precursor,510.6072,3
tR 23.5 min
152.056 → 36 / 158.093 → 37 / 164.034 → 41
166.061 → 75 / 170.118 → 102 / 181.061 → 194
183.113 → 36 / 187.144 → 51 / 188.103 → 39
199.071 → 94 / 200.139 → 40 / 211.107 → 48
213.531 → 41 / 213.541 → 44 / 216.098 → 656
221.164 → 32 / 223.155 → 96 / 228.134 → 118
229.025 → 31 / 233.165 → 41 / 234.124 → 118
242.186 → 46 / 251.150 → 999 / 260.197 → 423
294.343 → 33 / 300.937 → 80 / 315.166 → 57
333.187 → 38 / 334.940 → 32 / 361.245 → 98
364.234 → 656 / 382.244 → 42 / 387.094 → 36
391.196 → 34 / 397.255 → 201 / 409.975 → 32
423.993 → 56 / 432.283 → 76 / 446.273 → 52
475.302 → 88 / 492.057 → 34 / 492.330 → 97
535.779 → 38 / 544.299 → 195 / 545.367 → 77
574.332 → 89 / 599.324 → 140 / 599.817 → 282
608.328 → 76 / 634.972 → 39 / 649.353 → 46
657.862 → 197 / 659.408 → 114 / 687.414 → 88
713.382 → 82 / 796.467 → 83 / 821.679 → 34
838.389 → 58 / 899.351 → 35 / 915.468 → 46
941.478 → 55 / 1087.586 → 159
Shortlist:
1. SQVQSGFHNLAK(+86.04)K | highly likely
Modified residues: hydroxyisobutyrylation on K12
Monoisotopic mass: 1528.7998 Da
Matched intensity: 35%
Backbone bonds with an ion: 8 of 12
Measured neutral mass: 1528.800 Da
Residues whose order the peaks leave open: S1-Q2, S5-F7, K12-K13
Ions assigned: {"b2": 216.098, "y10-NH3²⁺": 599.817, "y11²⁺": 657.862, "y9²⁺": 544.299, "y9": 1087.586, "y10-H2O²⁺": 599.324, "y5": 659.408, "y2": 361.245, "b2-NH3": 199.071, "y6": 796.467, "y12-NH3²⁺": 713.382, "y4": 545.367, "y10²⁺": 608.328, "y3": 432.283, "b3": 315.166, "y11-NH3²⁺": 649.353, "a2": 188.103}

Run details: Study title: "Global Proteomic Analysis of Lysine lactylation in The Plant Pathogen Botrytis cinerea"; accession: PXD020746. Experimental condition: organism: Botrytis cinerea; strain: B05.10; material: mycelium; genotype: wild type; medium: YEPD; extract: anti-lactyllysine enriched tryptic peptides. Cleaved with trypsin. MS/MS on Q Exactive HF, fragmentation by HCD.